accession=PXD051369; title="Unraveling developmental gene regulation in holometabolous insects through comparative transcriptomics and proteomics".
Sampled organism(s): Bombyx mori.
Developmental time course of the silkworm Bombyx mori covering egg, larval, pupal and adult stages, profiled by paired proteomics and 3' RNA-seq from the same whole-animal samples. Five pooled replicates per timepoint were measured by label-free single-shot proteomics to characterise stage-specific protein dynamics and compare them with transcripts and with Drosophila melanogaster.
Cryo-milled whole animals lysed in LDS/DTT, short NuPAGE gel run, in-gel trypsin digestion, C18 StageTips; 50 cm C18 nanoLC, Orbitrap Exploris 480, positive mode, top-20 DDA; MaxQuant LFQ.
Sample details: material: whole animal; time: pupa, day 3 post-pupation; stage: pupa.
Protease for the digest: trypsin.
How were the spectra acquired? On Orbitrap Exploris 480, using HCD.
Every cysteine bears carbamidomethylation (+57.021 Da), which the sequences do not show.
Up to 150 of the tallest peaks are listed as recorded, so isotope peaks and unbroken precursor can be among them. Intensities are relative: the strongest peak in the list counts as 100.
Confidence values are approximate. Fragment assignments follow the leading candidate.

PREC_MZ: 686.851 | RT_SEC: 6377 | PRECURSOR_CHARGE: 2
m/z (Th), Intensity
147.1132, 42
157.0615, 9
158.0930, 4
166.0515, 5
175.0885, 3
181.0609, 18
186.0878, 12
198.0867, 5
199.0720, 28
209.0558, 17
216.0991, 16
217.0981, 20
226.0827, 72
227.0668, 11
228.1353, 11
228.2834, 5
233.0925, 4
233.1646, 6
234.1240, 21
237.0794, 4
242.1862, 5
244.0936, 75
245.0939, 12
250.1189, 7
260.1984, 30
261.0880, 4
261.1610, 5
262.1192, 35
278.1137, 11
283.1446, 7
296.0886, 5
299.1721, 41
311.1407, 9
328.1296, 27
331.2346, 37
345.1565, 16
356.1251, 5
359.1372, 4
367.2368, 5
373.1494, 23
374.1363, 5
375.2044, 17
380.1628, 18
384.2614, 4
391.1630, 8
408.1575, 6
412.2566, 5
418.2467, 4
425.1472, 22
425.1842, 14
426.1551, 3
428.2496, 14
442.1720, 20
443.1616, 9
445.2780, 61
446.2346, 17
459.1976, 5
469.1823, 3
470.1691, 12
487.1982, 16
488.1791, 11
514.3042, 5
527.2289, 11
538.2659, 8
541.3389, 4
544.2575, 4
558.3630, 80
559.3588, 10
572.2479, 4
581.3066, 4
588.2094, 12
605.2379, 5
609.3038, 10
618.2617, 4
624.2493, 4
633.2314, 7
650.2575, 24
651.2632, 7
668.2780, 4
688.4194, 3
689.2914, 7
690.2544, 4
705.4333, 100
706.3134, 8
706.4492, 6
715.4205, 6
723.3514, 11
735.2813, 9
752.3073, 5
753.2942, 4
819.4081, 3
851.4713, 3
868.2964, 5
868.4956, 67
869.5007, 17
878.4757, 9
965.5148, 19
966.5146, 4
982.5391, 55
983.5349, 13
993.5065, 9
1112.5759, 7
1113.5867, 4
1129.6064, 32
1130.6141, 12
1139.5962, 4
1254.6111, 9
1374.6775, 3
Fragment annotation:
- y1, 147.11
- int NA-CO, 158.09
- int NA, 186.09
- a2, 216.10
- b2-H2O, 226.08
- b2-NH3, 227.07
- int LN, 228.14
- int FL-CO, 233.16
- int NF-CO, 234.12
- y2-H2O, 242.19
- b2, 244.09
- int NY-CO, 250.12
- y2, 260.20
- int FL, 261.16
- int NF, 262.12
- int NY, 278.11
- int YF-CO, 283.14
- int LNA, 299.17
- int YF, 311.14
- y3, 331.23
- b3-H2O, 373.15
- b3-NH3, 374.14
- int FLN, 375.20
- b3, 391.16
- int LNAL, 412.26
- int FNY, 425.18
- y4-NH3, 428.25
- y4, 445.28
- b4-H2O, 487.20
- b4-NH3, 488.18
- int NYFL, 538.27
- y5-NH3, 541.34
- y5, 558.36
- b5-H2O, 650.26
- b5-H2O isotope, 651.26
- y6, 705.43
- y7-NH3, 851.47
- y7, 868.50
- y7 isotope, 869.50
- y8-NH3, 965.51
- y8-NH3 isotope, 966.51
- y8, 982.54
- y8 isotope, 983.53
- y9-NH3, 1112.58
- y9-NH3 isotope, 1113.59
- y9, 1129.61
- y9 isotope, 1130.61
Peptide: ENFNYFLNALK [99%]
Intensity explained: 68%; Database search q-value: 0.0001